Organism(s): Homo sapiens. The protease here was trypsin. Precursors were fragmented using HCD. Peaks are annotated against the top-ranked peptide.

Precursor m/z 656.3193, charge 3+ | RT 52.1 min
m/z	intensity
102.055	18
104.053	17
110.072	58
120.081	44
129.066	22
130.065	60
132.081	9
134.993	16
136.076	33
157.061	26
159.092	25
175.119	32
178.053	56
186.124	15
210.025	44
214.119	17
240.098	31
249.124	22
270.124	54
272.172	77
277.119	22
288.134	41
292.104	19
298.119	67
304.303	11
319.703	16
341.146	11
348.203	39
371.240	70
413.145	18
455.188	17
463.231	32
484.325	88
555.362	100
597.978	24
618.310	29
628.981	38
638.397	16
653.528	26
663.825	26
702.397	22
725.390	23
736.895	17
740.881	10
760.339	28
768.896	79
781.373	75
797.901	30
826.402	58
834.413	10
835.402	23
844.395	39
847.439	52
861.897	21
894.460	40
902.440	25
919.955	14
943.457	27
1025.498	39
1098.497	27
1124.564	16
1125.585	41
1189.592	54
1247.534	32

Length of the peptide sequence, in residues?
17 residues in total.

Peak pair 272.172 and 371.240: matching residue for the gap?
It works out to 99.068, which fits valine (V) (residue mass 99.068).

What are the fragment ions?
175.119: y1 +R, 272.172: y2 +P, 371.240: y3 +V, 186.124: y3^2+, 484.325: y4 +L, 555.362: y5 +A, 702.397: y6 +M[Oxidation], 1189.592: y11, 663.825: y12^2+ +H, 768.896: y14^2+ +PL, 826.402: y15^2+ +D, 638.397: y6-CH4SO, 1125.585: y11-CH4SO, 736.895: y14-CH4SO^2+, 298.119: b2-H2O, 413.145: b3-H2O, 760.339: b6-H2O, 1247.534: b11-H2O, 102.055: a1, 288.134: a2, 348.203: internal PLH, 463.231: internal DPLH, 104.053: M immonium, 110.072: H immonium, 159.092: W immonium

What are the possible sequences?
EWDPLHPSSTDM[Oxidation]ALVPR
Reliability: near certain, 99%
Could also be: none close

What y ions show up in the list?
y1, y2, y3, y4, y5, y6, y11, y12, y14 and y15.

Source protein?
Holliday junction recognition protein (HJURP, Q8NCD3), residues 214 to 230.

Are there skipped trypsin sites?
Zero missed sites.